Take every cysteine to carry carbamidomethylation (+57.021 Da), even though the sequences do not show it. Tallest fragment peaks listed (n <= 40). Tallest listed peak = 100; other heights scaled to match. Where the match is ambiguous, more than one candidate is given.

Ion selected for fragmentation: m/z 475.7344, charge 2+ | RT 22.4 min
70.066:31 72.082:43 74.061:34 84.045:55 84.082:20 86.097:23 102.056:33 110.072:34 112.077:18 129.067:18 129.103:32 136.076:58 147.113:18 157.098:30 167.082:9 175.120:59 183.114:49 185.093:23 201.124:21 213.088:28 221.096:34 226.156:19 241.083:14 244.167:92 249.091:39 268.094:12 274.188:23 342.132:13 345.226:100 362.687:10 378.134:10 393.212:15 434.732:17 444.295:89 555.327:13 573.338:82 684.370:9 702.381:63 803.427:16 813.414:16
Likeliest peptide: M(ox)TEEVAVR - very high, 99%
PTMs: oxidation on M1 | Chemical formula: C38H67N11O15S | Monoisotopic mass: 949.4539 Da | Intensity explained: 56% | Backbone bonds with an ion: 7 of 7 | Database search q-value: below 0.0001 | Neutral mass: 949.454 Da | Residues the ladder does not order: none
Peak identities:
72.082 → imm. V
74.061 → imm. T
84.045 → imm. E-H2O
102.056 → imm. E
175.120 → y1
185.093 → b2-CH4SO
221.096 → a2
249.091 → b2
274.188 → y2
345.226 → y3
378.134 → b3
393.212 → y7-H2O(2+)
444.295 → y4
555.327 → y5-H2O
573.338 → y5
684.370 → y6-H2O
702.381 → y6
803.427 → y7

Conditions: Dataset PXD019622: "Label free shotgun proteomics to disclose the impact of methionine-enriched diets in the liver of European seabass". Sampled organism(s): Dicentrarchus labrax. Recorded for this sample: material: liver; time: 85 days of feeding. Enzymatic digestion was performed using trypsin. Spectra from Q Exactive.